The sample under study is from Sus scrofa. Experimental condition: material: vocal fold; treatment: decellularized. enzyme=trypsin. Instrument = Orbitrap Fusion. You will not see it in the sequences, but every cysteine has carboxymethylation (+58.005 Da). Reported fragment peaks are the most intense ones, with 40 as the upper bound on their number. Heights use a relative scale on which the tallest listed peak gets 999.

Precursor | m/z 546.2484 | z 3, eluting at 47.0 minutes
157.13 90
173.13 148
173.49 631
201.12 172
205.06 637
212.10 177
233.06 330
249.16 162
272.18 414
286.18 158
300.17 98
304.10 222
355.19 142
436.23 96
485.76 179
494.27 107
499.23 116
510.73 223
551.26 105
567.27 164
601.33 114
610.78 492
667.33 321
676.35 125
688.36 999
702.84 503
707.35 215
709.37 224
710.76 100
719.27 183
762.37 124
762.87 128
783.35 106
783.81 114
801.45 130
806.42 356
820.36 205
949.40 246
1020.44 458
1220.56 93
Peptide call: ACALSIAESCRPGDK [0.99]
Modified residues: only the fixed ones; Elemental formula: C65H109N19O26S2; Monoisotopic mass: 1635.7233 Da; Mass error: +0.1 ppm; Backbone bonds with an ion: 8 of 14; Order taken from the database: S9-K15
Peaks accounted for:
157.13 90 unassigned
173.13 148 internal-LS-CO
173.49 631 unassigned
201.12 172 internal-LS
205.06 637 a2
212.10 177 unassigned
233.06 330 b2
249.16 162 unassigned
272.18 414 unassigned
286.18 158 unassigned
300.17 98 unassigned
304.10 222 b3
355.19 142 unassigned
436.23 96 unassigned
485.76 179 unassigned
494.27 107 unassigned
499.23 116 unassigned
510.73 223 y9(2+)
551.26 105 unassigned
567.27 164 y10(2+)
601.33 114 unassigned
610.78 492 y11(2+)
667.33 321 y12(2+)
676.35 125 unassigned
688.36 999 unassigned
702.84 503 y13(2+)
707.35 215 unassigned
709.37 224 unassigned
710.76 100 unassigned
719.27 183 unassigned
762.37 124 unassigned
762.87 128 unassigned
783.35 106 y14(2+)
783.81 114 unassigned
801.45 130 unassigned
806.42 356 unassigned
820.36 205 y7
949.40 246 y8
1020.44 458 y9
1220.56 93 y11